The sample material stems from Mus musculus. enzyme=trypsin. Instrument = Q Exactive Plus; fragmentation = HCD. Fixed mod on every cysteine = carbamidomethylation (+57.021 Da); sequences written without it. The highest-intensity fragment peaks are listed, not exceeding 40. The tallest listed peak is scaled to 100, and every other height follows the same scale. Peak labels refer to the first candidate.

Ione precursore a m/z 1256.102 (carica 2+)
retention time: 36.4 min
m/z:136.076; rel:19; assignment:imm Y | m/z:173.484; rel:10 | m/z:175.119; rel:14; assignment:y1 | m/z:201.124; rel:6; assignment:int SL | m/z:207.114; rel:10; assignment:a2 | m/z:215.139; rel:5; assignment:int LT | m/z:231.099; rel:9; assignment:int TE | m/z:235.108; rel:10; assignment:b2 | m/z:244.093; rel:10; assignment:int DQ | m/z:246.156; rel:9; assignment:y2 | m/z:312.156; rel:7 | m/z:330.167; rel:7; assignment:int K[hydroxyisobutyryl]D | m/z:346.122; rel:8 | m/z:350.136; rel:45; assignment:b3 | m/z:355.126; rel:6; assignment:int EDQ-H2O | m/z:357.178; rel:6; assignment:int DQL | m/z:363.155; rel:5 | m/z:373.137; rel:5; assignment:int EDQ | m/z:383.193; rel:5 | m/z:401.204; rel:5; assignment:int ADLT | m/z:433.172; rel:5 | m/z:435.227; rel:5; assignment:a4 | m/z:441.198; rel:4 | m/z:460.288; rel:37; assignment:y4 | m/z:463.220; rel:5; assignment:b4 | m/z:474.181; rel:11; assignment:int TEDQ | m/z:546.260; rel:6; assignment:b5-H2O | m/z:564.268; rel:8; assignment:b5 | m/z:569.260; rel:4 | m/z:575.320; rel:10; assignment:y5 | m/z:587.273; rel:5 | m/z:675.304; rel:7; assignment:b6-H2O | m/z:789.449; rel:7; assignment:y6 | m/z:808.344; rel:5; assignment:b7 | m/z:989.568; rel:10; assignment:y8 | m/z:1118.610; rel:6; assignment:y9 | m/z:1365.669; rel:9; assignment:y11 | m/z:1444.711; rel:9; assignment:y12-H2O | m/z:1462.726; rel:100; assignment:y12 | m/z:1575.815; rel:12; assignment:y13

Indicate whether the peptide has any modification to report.
Yes, it has hydroxyisobutyrylation on K16.

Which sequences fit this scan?
YADLTEDQLPSCESLK[hydroxyisobutyryl]DTIAR - 90%

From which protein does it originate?
Phosphoglycerate mutase 1 (Pgam1, Q9DBJ1), residues 142 to 162.

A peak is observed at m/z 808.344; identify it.
The peak at m/z 808.344 is assigned to b7, which represents the first 7 residues (YADLTED), charge 1+.

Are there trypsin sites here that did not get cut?
The peptide contains none.

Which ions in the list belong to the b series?
b2, b3, b4, b5 and b7.